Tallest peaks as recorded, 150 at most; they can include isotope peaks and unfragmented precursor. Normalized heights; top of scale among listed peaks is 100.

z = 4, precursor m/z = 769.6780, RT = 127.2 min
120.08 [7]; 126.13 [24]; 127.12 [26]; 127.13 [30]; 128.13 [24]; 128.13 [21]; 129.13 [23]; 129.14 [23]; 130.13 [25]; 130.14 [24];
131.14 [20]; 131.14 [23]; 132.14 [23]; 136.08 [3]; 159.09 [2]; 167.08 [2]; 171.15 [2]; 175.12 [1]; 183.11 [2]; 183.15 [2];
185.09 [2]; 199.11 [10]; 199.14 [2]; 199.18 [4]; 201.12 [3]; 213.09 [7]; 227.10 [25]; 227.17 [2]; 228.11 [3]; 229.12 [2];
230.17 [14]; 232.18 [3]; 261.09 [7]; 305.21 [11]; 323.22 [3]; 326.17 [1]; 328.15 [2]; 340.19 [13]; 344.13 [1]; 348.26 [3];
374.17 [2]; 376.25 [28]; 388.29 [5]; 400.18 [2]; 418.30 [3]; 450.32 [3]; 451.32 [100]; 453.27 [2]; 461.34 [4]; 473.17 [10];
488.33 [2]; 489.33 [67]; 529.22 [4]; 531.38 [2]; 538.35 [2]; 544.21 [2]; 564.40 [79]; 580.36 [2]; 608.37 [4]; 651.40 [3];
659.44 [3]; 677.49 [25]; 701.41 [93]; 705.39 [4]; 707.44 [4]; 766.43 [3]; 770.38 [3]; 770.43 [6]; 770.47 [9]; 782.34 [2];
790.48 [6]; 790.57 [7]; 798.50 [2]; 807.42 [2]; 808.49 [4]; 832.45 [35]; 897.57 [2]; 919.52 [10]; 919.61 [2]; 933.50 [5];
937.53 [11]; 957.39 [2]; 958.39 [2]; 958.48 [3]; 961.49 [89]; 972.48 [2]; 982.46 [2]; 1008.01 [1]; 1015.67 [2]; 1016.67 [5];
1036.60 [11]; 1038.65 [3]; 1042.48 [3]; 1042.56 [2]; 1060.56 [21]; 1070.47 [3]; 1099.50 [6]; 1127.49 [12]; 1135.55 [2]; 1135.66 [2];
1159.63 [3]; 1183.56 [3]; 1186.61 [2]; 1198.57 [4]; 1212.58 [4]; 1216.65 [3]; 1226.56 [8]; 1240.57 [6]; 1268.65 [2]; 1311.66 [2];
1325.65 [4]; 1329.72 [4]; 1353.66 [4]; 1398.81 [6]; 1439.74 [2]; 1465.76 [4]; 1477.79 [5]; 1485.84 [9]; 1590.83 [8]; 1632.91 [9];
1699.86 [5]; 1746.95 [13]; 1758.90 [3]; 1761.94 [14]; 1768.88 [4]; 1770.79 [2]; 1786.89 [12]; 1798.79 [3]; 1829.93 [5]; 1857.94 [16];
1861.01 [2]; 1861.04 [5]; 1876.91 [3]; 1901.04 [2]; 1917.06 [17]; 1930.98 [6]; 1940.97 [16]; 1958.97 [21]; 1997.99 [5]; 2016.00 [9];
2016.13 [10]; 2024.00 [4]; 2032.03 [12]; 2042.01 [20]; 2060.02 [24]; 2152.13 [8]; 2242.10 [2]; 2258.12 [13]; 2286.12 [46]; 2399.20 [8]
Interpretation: unassigned
Neutral mass: 3074.683 Da

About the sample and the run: Species sampled: Mus musculus. Experimental condition: material: chondrocytes; extract: total protein (unenriched); fraction: 11. Protein digestion was performed with trypsin. Which instrument? Orbitrap Fusion Lumos.